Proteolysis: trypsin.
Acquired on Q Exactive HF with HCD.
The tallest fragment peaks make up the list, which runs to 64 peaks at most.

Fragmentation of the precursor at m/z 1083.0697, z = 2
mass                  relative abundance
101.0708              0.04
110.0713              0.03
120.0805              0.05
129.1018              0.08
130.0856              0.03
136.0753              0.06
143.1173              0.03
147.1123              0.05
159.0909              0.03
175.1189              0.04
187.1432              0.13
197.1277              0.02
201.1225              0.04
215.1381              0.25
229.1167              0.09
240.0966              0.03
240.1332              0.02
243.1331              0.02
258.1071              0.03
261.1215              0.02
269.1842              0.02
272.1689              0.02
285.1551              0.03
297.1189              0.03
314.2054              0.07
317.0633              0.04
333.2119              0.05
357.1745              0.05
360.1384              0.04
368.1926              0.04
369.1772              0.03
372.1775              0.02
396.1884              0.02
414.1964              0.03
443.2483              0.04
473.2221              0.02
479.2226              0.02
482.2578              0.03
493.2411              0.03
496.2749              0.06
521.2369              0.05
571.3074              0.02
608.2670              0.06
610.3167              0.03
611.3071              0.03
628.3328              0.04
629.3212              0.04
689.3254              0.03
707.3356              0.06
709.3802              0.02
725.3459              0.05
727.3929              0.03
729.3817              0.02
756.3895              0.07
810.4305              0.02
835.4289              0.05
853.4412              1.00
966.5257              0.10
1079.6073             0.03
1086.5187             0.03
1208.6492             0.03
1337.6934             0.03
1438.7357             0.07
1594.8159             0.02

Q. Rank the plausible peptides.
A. {"TLVEQGVTEEIIPPYYSVK": 0.99}

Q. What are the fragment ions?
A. 853.44 y7, 215.14 b2, 187.14 a2, 966.53 y8, 229.12 VE internal, 129.10 y1-H2O, 314.21 b3, 1438.74 y12, 756.39 y6, 136.08 imm Y, 608.27 PPYYS internal, 707.34 PPYYSV internal, 496.27 y4, 835.43 y7-H2O, 147.11 y1, 333.21 y3, 521.24 PPYY internal, 357.17 VEQ internal, 628.33 b6, 101.07 imm Q, 360.14 TEE internal, 443.25 b4, 201.12 VT internal, 130.09 y1-NH3, 1208.65 y10, 611.31 b6-NH3, 240.10 EQ-H2O internal, 727.39 b7, 258.11 EQ internal, 414.20 VEQG internal, 1337.69 y11, 285.16 QGV internal, 1086.52 b10, 610.32 b6-H2O, 1079.61 y9, 473.22 TEEI internal, 1594.82 y14, 571.31 b5, 810.43 b8-H2O, 197.13 b2-H2O, 261.12 PY internal, 372.18 EEI internal, 709.38 b7-H2O, 243.13 EI internal